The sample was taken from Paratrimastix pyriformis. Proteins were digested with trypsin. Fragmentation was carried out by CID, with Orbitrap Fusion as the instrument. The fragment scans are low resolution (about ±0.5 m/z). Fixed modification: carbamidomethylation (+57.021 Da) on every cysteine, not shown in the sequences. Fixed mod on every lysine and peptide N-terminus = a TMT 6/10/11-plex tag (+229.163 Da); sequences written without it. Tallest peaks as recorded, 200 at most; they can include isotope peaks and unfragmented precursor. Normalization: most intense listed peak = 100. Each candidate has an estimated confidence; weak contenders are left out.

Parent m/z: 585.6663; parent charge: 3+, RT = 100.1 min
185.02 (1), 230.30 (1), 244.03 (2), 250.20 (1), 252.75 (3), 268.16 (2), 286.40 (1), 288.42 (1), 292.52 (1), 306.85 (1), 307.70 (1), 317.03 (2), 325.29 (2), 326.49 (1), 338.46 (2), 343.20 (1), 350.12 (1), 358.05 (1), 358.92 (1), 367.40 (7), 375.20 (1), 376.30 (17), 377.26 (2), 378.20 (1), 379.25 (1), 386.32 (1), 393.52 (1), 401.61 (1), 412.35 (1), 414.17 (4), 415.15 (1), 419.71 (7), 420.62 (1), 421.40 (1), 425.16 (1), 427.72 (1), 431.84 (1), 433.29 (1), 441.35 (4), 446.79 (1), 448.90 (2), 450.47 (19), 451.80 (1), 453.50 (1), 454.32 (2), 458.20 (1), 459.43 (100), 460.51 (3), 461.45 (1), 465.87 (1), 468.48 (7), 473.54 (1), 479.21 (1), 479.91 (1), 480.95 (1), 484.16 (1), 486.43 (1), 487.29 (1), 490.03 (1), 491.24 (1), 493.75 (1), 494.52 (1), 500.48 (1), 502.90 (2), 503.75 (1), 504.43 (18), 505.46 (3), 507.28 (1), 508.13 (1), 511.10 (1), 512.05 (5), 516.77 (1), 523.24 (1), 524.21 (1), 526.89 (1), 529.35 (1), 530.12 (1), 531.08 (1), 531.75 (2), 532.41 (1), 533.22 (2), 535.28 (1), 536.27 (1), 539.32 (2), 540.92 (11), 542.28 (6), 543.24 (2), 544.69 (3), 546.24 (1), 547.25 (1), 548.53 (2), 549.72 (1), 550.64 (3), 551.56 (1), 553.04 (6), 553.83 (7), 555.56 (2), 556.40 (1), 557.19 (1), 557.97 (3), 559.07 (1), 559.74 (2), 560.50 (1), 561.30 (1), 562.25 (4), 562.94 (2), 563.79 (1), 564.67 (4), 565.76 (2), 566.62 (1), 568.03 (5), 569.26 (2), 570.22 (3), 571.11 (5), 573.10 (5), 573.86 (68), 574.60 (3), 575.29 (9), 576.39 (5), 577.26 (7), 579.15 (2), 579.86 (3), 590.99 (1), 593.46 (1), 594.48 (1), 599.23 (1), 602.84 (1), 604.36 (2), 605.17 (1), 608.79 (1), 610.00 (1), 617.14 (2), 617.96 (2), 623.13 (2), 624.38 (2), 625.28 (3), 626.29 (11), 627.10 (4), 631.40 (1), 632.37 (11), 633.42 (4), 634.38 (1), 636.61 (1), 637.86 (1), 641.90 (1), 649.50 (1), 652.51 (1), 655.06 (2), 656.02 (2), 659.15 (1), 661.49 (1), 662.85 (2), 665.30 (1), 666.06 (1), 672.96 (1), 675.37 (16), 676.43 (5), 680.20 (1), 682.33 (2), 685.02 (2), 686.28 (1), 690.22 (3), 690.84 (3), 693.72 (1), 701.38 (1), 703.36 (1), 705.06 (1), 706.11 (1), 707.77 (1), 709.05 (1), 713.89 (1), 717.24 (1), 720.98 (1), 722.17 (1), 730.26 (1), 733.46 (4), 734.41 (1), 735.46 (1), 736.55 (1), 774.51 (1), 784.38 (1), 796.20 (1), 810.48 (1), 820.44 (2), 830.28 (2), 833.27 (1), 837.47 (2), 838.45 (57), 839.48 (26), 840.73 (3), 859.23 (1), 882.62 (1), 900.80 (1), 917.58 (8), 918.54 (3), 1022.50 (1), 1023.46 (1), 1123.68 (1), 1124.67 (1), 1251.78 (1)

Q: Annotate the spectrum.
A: 252.75 y2^2, 376.30 y1, 450.47 y7-18^2, 459.43 y7^2, 504.43 y2, 505.46 y2 iso1, 540.92 y8^2, 562.25 b8^2, 575.29 y3, 604.36 b3, 605.17 b3 iso1, 626.29 b10^2, 632.37 y4, 633.42 y4 iso1, 675.37 b4, 676.43 b4 iso1, 733.46 y5, 734.41 y5 iso1, 838.45 b5, 839.48 b5 iso1, 917.58 y7, 918.54 y7 iso1

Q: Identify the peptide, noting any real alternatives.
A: FNIAYPSTGAQK
Conf.: 99%

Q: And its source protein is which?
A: 40S ribosomal protein S6 (PAPYR_10162, A0ABQ8UC79), residues 3 to 14.

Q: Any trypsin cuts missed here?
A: No.